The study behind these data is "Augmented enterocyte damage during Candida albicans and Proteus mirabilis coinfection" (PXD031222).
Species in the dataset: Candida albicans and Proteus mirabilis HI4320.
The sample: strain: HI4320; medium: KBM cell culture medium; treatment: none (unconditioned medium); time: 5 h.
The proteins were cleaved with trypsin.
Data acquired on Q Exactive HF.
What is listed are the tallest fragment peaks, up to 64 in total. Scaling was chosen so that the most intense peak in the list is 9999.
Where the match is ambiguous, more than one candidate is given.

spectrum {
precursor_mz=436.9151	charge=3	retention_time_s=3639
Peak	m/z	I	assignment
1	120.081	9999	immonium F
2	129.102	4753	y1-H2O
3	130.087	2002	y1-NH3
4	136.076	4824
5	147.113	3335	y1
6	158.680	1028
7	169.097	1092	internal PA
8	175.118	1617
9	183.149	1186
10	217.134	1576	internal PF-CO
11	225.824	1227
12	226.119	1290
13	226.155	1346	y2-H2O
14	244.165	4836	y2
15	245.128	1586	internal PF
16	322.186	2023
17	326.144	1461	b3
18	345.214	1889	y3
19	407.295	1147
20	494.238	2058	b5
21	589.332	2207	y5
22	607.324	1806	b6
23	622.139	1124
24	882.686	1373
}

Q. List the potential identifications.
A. TSHPALIPFTPK
Chance of being right: 99%
Next best: none in contention

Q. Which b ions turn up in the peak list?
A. b3, b5 and b6.

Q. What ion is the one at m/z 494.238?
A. m/z 494.238 is due to b5, that is, the first 5 residues (TSHPA), charge 1+.

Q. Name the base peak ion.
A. The ion immonium F accounts for m/z 120.081: the immonium ion of phenylalanine.

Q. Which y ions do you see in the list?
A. y1, y2, y3 and y5.